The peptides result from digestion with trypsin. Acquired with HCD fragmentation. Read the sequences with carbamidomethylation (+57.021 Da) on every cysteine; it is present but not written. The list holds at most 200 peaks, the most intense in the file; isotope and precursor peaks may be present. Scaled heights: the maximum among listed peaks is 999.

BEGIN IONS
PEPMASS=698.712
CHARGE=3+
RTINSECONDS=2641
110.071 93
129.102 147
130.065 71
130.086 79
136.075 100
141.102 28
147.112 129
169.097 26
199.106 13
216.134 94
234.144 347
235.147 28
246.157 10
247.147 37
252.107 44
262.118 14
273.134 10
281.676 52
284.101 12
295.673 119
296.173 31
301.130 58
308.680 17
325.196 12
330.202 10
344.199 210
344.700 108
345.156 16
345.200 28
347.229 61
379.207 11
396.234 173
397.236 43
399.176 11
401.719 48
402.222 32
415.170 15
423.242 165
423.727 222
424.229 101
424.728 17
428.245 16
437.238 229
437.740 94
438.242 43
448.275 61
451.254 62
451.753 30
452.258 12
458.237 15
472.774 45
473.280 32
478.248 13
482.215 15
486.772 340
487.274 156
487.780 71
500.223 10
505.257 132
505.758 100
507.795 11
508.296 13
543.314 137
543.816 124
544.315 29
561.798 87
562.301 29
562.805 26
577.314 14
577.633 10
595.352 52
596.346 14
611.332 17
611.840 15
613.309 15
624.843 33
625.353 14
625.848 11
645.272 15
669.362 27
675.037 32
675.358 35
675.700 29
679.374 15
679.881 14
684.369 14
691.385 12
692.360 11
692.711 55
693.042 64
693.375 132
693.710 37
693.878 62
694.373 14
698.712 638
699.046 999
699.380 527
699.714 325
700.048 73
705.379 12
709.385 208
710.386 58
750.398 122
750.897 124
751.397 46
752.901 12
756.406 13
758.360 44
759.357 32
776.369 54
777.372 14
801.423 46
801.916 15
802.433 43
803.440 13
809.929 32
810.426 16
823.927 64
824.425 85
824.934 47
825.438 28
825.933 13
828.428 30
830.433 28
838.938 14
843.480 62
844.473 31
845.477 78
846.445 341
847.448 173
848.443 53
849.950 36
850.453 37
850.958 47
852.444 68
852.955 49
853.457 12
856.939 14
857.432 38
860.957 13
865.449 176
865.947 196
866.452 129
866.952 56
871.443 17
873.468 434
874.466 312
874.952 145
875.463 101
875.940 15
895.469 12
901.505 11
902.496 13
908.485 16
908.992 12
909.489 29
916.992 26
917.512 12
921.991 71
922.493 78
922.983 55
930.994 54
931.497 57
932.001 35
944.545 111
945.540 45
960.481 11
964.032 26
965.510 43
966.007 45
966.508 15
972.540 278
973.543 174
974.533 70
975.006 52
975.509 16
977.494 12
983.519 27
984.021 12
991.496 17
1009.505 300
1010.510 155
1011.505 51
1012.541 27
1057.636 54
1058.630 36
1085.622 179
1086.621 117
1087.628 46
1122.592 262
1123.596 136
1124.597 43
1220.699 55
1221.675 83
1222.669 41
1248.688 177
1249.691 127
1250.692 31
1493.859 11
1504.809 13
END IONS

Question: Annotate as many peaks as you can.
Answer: 110.071 = H immonium | 129.102 = y1-H2O | 130.086 = y1-NH3 | 136.075 = Y immonium | 141.102 = a2 | 147.112 = y1 | 169.097 = b2 | 216.134 = y2-H2O | 234.144 = y2 | 235.147 = y2 M+1 | 247.147 = b5(2+) | 252.107 = internal HN | 262.118 = internal NF | 273.134 = internal YH-CO | 295.673 = b6(2+) | 296.173 = b6(2+) M+1 | 301.130 = internal YH | 325.196 = internal PAR | 330.202 = y3-NH3 | 344.199 = b7(2+) | 344.700 = b7(2+) M+1 | 345.200 = b7(2+) M+2 | 347.229 = y3 | 379.207 = b4-NH3 | 396.234 = b4 | 397.236 = b4 M+1 | 399.176 = internal HNF | 415.170 = internal YHN | 423.727 = y7(2+) | 424.229 = y7(2+) M+1 | 424.728 = y7(2+) M+2 | 437.238 = b8(2+) | 437.740 = b8(2+) M+1 | 438.242 = b8(2+) M+2 | 448.275 = y4 | 486.772 = b9(2+) | 487.274 = b9(2+) M+1 | 487.780 = b9(2+) M+2 | 500.223 = internal HNFT | 505.257 = y8(2+) | 505.758 = y8(2+) M+1 | 543.314 = b10(2+) | 543.816 = b10(2+) M+1 | 544.315 = b10(2+) M+2 | 561.798 = y9(2+) | 562.301 = internal WVLY | 577.314 = internal PPPWV | 611.332 = y10(2+) | 611.840 = y10(2+) M+1 | 624.843 = b11(2+) | 675.037 = y17(3+) | 684.369 = b12-H2O(2+) | 692.360 = y6-NH3 | 692.711 = precursor-H2O(3+) | 693.042 = precursor-H2O(3+) M+1 | 693.375 = b12(2+) | 693.878 = b12(2+) M+1 | 694.373 = b12(2+) M+2 | 698.712 = precursor(3+) | 699.046 = precursor(3+) M+1 | 699.380 = precursor(3+) M+2 | 699.714 = precursor(3+) M+3 | 709.385 = y6 | 710.386 = y6 M+1 | 750.398 = b13(2+) | 750.897 = b13(2+) M+1 | 751.397 = b13(2+) M+2 | 752.901 = y12(2+) | 756.406 = internal PPWVLY | 801.423 = y13(2+) | 823.927 = b14(2+) | 824.425 = b14(2+) M+1 | 824.934 = b14(2+) M+2 | 825.438 = b14(2+) M+3 | 828.428 = y7-H2O | 845.477 = a8 | 846.445 = y7 | 847.448 = y7 M+1 | 848.443 = y7 M+2 | 849.950 = y14(2+) | 850.453 = y14(2+) M+1 | 850.958 = y14(2+) M+2 | 865.449 = b15-H2O(2+) | 865.947 = b15-H2O(2+) M+1 | 866.452 = b15-H2O(2+) M+2 | 866.952 = b15-H2O(2+) M+3 | 873.468 = b8 | 874.466 = b8 M+1 | 875.463 = b8 M+2 | 921.991 = b16-H2O(2+) | 922.493 = b16-H2O(2+) M+1 | 930.994 = b16(2+) | 931.497 = b16(2+) M+1 | 932.001 = b16(2+) M+2 | 944.545 = a9 | 945.540 = a9 M+1 | 965.510 = b17-H2O(2+) | 966.007 = b17-H2O(2+) M+1 | 966.508 = b17-H2O(2+) M+2 | 972.540 = b9 | 973.543 = b9 M+1 | 991.496 = y8-H2O | 1009.505 = y8 | 1010.510 = y8 M+1 | 1011.505 = y8 M+2 | 1085.622 = b10 | 1086.621 = b10 M+1 | 1087.628 = b10 M+2 | 1122.592 = y9 | 1123.596 = y9 M+1 | 1124.597 = y9 M+2 | 1248.688 = b11 | 1249.691 = b11 M+1 | 1250.692 = b11 M+2

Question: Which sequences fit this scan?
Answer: APARPPPWVLYHNFTISK
Reliability: 98%